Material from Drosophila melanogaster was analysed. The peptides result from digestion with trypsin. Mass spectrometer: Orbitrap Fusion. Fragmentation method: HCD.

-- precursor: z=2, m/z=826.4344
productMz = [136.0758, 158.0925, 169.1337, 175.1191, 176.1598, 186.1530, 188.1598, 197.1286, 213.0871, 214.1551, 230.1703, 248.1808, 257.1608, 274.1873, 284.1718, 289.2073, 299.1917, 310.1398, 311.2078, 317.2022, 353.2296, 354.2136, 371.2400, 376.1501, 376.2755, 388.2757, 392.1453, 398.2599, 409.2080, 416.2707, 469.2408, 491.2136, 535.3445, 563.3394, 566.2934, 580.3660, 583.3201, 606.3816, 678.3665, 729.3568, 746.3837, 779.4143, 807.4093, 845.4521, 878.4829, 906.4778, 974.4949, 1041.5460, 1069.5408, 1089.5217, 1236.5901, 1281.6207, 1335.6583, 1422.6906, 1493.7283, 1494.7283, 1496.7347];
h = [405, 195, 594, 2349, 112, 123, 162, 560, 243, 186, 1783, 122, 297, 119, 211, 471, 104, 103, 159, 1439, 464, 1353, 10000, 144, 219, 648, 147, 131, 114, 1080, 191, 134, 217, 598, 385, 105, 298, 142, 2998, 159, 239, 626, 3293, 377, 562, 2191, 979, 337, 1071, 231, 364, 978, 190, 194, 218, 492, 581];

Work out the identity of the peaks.
* 175.1191 = y1
* 274.1873 = y2
* 371.2400 = y3
* 583.3201 = y5
* 746.3837 = y6
* 845.4521 = y7
* 974.4949 = y8
* 1089.5217 = y9
* 1236.5901 = y10
* 1335.6583 = y11
* 317.2022 = b1
* 416.2707 = b2
* 563.3394 = b3
* 678.3665 = b4
* 807.4093 = b5
* 906.4778 = b6
* 1069.5408 = b7
* 1281.6207 = b9
* 158.0925 = y1-NH3
* 257.1608 = y2-NH3
* 353.2296 = y3-H2O
* 354.2136 = y3-NH3
* 469.2408 = y4-NH3
* 566.2934 = y5-NH3
* 729.3568 = y6-NH3
* 398.2599 = b2-H2O
* 289.2073 = a1
* 388.2757 = a2
* 535.3445 = a3
* 779.4143 = a5
* 878.4829 = a6
* 1041.5460 = a7
* 169.1337 = internal-PV-CO
* 197.1286 = internal-PV
* 213.0871 = internal-PD
* 310.1398 = internal-PDP
* 376.1501 = internal-YPD
* 392.1453 = internal-FDE
* 409.2080 = internal-PDPV
* 491.2136 = internal-VFDE
* 136.0758 = imm(Y)
* 230.1703 = tag ion

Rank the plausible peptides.
[TMT6plex]-SVFDEVYPDPVR
How sure: 90%
Next best: none in contention